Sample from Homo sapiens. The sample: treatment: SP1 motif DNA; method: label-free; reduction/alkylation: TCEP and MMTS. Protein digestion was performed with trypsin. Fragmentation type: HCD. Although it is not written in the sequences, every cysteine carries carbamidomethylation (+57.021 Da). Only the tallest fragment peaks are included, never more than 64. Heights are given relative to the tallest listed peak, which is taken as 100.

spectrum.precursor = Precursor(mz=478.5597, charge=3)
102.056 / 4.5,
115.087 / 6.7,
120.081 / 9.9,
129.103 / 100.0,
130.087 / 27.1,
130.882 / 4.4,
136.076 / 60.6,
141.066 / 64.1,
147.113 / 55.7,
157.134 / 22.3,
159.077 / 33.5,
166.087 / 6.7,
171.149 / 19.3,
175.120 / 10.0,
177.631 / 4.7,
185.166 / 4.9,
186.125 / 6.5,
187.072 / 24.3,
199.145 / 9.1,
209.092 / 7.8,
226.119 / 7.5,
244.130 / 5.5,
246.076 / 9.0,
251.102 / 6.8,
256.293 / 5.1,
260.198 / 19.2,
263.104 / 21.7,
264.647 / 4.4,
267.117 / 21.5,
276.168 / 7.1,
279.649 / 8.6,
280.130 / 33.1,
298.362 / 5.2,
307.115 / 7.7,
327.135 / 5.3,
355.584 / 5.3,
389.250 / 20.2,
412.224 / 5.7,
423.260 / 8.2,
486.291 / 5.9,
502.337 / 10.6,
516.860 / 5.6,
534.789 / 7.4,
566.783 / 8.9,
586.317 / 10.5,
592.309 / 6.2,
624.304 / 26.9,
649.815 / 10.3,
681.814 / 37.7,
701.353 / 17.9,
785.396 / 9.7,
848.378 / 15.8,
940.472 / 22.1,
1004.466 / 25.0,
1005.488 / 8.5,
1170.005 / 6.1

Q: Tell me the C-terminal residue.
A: The residue is lysine (K).

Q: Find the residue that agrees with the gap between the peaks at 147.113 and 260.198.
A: Between the peaks lies a gap of 113.085, matching leucine or isoleucine (L/I), for which the residue mass is 113.084.

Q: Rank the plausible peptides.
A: ADDKGVM(ox)DYYLK (prob. 99%)

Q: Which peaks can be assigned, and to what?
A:
* 129.103 = y1-H2O
* 130.087 = y1-NH3
* 136.076 = imm. Y
* 147.113 = y1
* 159.077 = a2
* 186.125 = int. KG
* 187.072 = b2
* 244.130 = int. DK
* 260.198 = y2
* 327.135 = int. YY
* 423.260 = y3
* 534.789 = y9-CH4SO²⁺
* 566.783 = y9²⁺
* 586.317 = y4
* 624.304 = y10²⁺
* 649.815 = y11-CH4SO²⁺
* 681.814 = y11²⁺
* 701.353 = y5
* 848.378 = y6
* 940.472 = y8-CH4SO
* 1004.466 = y8

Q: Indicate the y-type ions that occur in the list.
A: y1, y2, y3, y4, y5, y6, y8, y9, y10 and y11.

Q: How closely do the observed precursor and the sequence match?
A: Theory gives m/z 478.5588; the error is then +2.0 ppm.